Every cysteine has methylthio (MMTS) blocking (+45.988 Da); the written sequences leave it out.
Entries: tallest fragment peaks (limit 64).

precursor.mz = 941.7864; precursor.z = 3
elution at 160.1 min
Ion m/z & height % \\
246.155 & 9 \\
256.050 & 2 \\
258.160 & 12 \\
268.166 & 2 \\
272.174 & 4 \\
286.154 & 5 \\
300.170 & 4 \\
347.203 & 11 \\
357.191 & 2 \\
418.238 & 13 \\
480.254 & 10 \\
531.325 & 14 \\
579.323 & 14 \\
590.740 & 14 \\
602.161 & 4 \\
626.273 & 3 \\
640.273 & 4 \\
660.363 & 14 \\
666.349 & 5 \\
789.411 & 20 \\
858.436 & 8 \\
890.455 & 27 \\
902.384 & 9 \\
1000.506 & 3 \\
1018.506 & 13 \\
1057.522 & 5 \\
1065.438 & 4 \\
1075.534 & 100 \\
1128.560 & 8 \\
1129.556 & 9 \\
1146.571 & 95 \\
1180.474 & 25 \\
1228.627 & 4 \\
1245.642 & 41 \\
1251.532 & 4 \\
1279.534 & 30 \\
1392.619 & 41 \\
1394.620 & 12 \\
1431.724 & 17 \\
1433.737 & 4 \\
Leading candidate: LTHQVSSCYDVLWVAGQTEELATAR [99%]
Formula: C122H191N33O40S2
Error: +0.2 ppm
Backbone bonds with an ion: 19 of 24
Protein match: Arginine--tRNA ligase, cytoplasmic (YDR341C, Q05506)
Residues: 557-581
Explained peaks: 1075.534 [y10], 1146.571 [y11], 1245.642 [y12], 1392.619 [b12], 1279.534 [b11], 890.455 [y8], 1180.474 [b10], 789.411 [y7], 1431.724 [y13], 579.323 [b5], 660.363 [y6], 590.740 [b10(2+)], 531.325 [y5], 418.238 [y4], 1018.506 [y9], 258.160 [internal WV-28], 347.203 [y3], 480.254 [b4], 1129.556 [y11-17], 246.155 [y2], 902.384 [b8], 1128.560 [y11-18], 1057.522 [y10-18], 286.154 [internal WV], 666.349 [b6], 1228.627 [y12-17], 1065.438 [b9], 640.273 [b11(2+)], 272.174 [internal LW-28], 300.170 [internal LW], 1000.506 [y9-18], 357.191 [internal WVA]

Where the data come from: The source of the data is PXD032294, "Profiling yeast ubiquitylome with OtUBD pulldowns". Species: Saccharomyces cerevisiae. Sample conditions: material: whole cell lysate, affinity pulldown eluate; medium: YPD; time: mid-exponential phase. The peptides result from digestion with trypsin. Instrument | Q Exactive.